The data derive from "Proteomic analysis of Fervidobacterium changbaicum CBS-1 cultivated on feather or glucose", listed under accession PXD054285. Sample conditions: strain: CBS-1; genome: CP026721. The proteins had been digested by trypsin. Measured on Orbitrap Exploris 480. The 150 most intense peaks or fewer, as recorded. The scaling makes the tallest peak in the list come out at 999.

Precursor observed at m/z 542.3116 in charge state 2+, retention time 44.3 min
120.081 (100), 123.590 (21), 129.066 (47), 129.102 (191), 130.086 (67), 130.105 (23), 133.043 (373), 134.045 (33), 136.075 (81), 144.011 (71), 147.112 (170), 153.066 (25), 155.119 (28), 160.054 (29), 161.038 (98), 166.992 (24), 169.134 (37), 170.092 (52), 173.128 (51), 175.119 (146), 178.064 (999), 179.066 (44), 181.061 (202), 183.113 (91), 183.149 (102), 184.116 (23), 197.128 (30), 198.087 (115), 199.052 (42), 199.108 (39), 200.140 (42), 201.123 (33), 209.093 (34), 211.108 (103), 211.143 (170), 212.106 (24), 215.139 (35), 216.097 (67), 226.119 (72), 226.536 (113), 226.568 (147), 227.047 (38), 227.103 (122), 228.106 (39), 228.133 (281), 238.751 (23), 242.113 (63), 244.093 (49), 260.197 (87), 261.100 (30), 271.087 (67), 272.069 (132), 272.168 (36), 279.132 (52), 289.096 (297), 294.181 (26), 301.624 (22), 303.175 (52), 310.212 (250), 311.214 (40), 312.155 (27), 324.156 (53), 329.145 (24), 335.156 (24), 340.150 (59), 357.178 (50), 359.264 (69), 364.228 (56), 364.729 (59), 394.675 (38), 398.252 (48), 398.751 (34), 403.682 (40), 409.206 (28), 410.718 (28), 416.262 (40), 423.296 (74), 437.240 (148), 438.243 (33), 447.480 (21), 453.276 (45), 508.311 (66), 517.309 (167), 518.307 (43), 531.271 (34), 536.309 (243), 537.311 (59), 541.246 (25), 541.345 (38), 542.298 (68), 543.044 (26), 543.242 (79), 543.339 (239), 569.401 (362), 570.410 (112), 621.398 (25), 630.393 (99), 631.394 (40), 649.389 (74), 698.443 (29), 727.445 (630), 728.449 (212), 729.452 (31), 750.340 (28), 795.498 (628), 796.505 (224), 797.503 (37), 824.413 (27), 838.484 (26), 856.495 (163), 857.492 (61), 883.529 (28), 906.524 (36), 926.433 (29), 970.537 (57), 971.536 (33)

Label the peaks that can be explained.
ion	m/z
y6	727.445
b2	228.133
y6 isotope	728.449
y4	517.309
y7	856.495
y1	175.119
b2-NH3	211.108
y5	630.393
y7 isotope	857.492
b3-NH3	340.150
y8	970.537
y6^2	364.228
y2	303.175
b3	357.178
y3-H2O	398.252
y4 isotope	518.307
a2	200.140
y3	416.262
y5 isotope	631.394
y8 isotope	971.536
y6 2nd isotope	729.452
y7-H2O	838.484

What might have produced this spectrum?
LNEPITIQR
Certainty: 99%
Other contenders: none